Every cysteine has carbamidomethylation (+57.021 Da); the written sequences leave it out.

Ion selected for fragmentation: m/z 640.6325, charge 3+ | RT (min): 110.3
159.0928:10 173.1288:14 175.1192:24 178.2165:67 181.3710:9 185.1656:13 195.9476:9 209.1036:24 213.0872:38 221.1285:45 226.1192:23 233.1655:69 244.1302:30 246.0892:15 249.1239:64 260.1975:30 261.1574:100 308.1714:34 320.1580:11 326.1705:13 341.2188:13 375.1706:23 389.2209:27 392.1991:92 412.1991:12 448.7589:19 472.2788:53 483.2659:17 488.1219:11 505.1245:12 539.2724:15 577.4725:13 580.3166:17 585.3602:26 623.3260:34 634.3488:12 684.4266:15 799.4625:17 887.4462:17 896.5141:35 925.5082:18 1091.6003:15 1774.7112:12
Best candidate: FLQMCNDDPDVLPDLK
P(correct): 0.99
Lower-ranked matches: -
Matched intensity: 35% | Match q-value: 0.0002 | Protein: 2-oxoglutarate dehydrogenase complex component E1 (OGDH, Q02218) | Residues the ladder does not order: F1-L2, M4-D8, P13-D14, L15-K16
Labelled peaks:
261.1574 b2
233.1655 a2
472.2788 y4
896.5141 y8
260.1975 y2
389.2209 b3
585.3602 y5
448.7589 y8^2
799.4625 y7
684.4266 y6
326.1705 int LPD

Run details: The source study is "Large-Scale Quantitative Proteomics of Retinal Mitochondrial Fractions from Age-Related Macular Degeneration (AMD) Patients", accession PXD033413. The sample was obtained from Homo sapiens. Digested with trypsin. Analysis was carried out on Orbitrap Fusion Lumos.